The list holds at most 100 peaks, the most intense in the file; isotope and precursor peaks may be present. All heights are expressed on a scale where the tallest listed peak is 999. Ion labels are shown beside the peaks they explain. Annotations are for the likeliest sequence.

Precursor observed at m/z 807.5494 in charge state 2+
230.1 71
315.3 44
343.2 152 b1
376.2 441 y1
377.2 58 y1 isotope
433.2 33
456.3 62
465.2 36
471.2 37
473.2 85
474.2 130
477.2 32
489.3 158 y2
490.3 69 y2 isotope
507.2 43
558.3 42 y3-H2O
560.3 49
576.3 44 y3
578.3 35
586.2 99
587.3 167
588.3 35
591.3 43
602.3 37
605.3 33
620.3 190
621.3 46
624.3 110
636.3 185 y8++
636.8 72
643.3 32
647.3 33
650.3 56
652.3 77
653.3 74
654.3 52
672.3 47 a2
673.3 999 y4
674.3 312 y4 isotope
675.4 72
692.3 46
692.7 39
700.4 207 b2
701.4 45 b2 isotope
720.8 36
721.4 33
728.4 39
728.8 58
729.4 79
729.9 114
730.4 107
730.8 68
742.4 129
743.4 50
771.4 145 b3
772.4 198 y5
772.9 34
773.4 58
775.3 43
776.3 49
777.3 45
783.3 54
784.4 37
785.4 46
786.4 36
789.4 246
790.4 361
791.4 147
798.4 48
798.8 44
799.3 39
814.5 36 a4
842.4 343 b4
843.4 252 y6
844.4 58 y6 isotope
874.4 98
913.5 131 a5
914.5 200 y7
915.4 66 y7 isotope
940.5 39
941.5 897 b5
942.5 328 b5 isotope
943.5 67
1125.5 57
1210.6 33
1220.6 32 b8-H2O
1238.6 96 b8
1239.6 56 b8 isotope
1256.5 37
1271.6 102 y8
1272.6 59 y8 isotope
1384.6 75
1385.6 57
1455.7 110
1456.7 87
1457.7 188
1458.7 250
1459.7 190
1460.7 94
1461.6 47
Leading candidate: [+229.1629]-IK[+229.1629]AAVPSIK[+229.1629]
Match confidence: 0.99
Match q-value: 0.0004; Measured neutral mass: 1613.084 Da; Residues the ladder does not order: none

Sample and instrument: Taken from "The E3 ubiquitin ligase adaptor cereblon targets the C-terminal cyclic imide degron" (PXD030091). Organisms in this study: Homo sapiens and Bos taurus. Sample conditions: strain: MM.1S; material: cells. Digestion of the proteins employed trypsin. Instrument: Orbitrap Fusion Lumos, CID. The fragment scans are low resolution (about ±0.5 m/z).